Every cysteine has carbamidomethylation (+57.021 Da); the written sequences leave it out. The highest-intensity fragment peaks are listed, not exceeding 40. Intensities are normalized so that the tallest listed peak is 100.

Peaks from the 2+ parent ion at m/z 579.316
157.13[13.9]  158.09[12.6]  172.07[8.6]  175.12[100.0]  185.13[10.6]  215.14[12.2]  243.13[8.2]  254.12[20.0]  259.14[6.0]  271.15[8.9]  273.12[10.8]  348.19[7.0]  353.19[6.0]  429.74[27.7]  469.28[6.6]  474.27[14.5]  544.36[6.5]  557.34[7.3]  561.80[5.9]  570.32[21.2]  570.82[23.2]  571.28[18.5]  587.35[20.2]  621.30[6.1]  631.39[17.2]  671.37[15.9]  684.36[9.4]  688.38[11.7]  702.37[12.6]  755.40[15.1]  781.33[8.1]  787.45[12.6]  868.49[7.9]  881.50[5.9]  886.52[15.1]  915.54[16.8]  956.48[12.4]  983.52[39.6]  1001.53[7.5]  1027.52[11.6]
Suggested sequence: LADRDLALDR
Chance of being right: 0.99
PTMs: none
Elemental formula: C48H84N16O17
Theoretical neutral mass: 1156.6200 Da
Intensity explained: 56%
Cleavages seen: 8 of 9
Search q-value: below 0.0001
Measured neutral mass: 1156.617 Da
Residues whose order the peaks leave open: L1-A2
Ions assigned: 157.13 a2 | 158.09 y1-17 | 175.12 y1 | 185.13 b2 | 273.12 y2-17 | 429.74 y7^2+ | 474.27 y4 | 571.28 b5 | 587.35 y5 | 684.36 b6 | 702.37 y6 | 755.40 b7 | 868.49 b8 | 956.48 y8-17 | 983.52 b9 | 1027.52 y9-17
Probable second peptide in the scan: NRVVMAPLTR [z=2] - 271.15 b2 | 557.34 y5 | 671.37 b6 | 688.38 y6 | 787.45 y7 | 881.50 b8 | 886.52 y8

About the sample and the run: Organisms in this study: Alteromonas macleodii and Ruegeria pomeroyi DSS-3. The sample: strain: DSS-3; material: cells; medium: acetate. Cleavage enzyme: trypsin. Mass spectrometer used: Orbitrap Fusion.